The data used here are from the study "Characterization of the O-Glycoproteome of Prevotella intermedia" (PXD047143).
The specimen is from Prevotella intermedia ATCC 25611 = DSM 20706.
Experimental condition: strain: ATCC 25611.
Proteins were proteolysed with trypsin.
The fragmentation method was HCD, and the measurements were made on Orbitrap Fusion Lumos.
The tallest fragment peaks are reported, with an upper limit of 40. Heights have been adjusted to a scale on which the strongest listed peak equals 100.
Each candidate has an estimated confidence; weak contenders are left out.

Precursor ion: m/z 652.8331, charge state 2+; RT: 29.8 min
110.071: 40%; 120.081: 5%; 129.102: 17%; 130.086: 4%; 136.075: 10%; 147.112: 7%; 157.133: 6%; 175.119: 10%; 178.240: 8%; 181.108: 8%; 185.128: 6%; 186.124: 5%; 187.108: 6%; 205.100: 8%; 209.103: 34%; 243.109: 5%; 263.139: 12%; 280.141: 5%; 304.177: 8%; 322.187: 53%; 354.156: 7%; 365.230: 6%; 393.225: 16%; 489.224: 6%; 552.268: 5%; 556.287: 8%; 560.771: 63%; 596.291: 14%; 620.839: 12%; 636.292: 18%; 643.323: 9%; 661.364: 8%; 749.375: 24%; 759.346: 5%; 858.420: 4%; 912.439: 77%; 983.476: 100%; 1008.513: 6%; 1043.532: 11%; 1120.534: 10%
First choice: LAHAYLFC[Carbamidomethyl]GPR
Reliability: 0.99
Calculated mass: 1303.6496 Da
Precursor mass error: +1.6 ppm
Explained intensity: 79%
Backbone bonds with an ion: 8 of 10
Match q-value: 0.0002
Identified fragments: 175.12 is y1, 489.22 is y4, 636.29 is y5, 749.38 is y6, 912.44 is y7, 983.48 is y8, 1120.53 is y9, 560.77 is y9++, 596.29 is y10++, 185.13 is b2, 322.19 is b3, 393.23 is b4, 556.29 is b5, 304.18 is b3-H2O, 157.13 is a2, 365.23 is a4, 181.11 is AH-CO internal, 209.10 is AH internal, 280.14 is AHA internal, 110.07 is H immonium, 120.08 is F immonium, 136.08 is Y immonium